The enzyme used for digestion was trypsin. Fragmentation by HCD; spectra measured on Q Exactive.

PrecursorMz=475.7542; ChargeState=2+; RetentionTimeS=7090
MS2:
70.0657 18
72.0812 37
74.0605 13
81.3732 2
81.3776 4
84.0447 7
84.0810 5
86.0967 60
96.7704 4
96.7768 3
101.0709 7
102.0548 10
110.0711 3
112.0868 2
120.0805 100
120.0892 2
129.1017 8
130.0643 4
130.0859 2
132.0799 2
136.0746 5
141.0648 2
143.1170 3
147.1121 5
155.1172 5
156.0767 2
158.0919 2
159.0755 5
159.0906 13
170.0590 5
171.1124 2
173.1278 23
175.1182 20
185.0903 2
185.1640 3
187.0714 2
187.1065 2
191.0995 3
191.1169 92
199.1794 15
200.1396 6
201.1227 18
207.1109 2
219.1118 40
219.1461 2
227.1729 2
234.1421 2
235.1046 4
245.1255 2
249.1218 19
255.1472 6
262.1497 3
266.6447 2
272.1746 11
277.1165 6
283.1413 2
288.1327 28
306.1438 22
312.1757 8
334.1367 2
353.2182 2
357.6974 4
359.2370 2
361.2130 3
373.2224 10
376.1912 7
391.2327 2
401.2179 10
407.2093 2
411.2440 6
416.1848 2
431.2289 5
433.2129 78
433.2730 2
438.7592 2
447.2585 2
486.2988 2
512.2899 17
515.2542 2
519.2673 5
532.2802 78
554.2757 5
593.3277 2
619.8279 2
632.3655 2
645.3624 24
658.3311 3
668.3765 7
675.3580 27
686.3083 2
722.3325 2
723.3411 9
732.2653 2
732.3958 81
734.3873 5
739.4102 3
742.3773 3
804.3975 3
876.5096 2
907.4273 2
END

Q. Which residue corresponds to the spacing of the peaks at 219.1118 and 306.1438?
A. With a residue mass of 87.0320, serine (S) matches the gap of 87.0320.

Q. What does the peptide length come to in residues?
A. The peptide is 9 residues long.

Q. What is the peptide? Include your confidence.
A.
* AFSLVGNSR, probability 99%

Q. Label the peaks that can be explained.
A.
175.1182	y1
262.1497	y2
376.1912	y3
433.2129	y4
532.2802	y5
266.6447	y5++
645.3624	y6
732.3958	y7
219.1118	b2
306.1438	b3
158.0919	y1-NH3
245.1255	y2-NH3
416.1848	y4-NH3
515.2542	y5-NH3
357.6974	y7-H2O++
431.2289	y8-H2O++
288.1327	b3-H2O
401.2179	b4-H2O
191.1169	a2
173.1278	int SL-CO
201.1227	int SL
207.1109	int FS-CO
235.1046	int FS
447.2585	int FSLV
72.0812	V immonium
86.0967	L/I immonium
112.0868	R-NH3 immonium
120.0805	F immonium

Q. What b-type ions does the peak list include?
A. b2 and b3.